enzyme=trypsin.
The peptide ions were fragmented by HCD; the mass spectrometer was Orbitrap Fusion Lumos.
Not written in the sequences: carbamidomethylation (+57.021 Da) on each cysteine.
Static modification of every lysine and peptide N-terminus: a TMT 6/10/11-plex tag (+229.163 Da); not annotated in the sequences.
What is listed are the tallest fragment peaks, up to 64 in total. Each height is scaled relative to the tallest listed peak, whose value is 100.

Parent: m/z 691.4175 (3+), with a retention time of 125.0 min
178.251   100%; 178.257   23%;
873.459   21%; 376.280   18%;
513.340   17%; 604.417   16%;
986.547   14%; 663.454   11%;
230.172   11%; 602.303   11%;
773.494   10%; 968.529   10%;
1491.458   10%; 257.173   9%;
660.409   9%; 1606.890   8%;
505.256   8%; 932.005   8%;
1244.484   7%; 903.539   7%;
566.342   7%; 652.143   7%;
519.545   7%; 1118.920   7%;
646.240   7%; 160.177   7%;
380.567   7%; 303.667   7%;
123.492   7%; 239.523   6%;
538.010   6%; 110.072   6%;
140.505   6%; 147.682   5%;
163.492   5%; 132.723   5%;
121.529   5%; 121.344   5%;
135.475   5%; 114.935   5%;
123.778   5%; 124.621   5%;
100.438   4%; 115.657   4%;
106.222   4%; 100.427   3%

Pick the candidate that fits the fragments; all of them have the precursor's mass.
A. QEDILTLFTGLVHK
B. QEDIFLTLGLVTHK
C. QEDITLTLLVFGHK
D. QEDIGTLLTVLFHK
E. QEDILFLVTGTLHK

Answer: D, QEDIGTLLTVLFHK. A count of matched b and y ions gives 4 for A, 4 for B, 4 for C, 8 for D and 4 for E.

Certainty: almost certain
Fragment annotation:
ion	m/z
y1+	376.280
y2+	513.340
y2++	257.173
y3+	660.409
y4+	773.494
b3+	602.303
b6+	873.459
b7+	986.547
b7-H2O+	968.529
immonium H	110.072
tag ion	230.172